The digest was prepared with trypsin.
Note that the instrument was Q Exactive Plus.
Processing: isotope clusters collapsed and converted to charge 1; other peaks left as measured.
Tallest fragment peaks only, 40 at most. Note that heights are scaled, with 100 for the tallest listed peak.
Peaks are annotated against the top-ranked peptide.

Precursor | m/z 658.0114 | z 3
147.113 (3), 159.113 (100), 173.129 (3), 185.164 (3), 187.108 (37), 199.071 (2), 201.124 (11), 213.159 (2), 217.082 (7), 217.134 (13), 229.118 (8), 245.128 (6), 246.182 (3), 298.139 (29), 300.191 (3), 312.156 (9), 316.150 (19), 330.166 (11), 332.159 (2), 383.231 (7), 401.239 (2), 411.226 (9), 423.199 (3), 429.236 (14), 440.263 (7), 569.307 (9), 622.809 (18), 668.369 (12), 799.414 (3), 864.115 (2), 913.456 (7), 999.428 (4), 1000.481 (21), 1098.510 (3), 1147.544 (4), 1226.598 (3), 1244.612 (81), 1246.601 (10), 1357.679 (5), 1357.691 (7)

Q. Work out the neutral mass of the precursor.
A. Computed: 1971.012 Da. Method: (m/z − 1.00728) × 3.

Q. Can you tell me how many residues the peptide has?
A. It contains 18 residues.

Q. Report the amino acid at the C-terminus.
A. Lysine (K)

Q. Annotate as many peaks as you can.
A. y1 147.113, a2 159.113, internal TV-CO 173.129, internal VI-CO 185.164, b2 187.108, internal DT-H2O 199.071, internal TV 201.124, internal VI 213.159, internal DT 217.082, internal PF-CO 217.134, internal ID 229.118, internal PF 245.128, y2 246.182, internal DTV-H2O 298.139, b3 300.191, internal IDT-H2O 312.156, internal DTV 316.150, internal IDT 330.166, internal PFS 332.159, internal VEGH 423.199, internal VIDT 429.236, y4 440.263, y5 569.307, y11++ 622.809, y6 668.369, y7 799.414, y8 913.456, y9 1000.481, y10 1147.544, y11-H2O 1226.598, y11 1244.612, y12 1357.691

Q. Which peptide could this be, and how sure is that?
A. SVIDTVLPFSNMVEGHVK
Match probability: 98%

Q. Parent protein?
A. Putative NAD-dependent alcohol dehydrogenase (NVIE_018980, A0A060HSL0), residues 332 to 349.

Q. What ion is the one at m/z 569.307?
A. The peak at m/z 569.307 comes from y5, that is, the last 5 residues (EGHVK), charge 1+.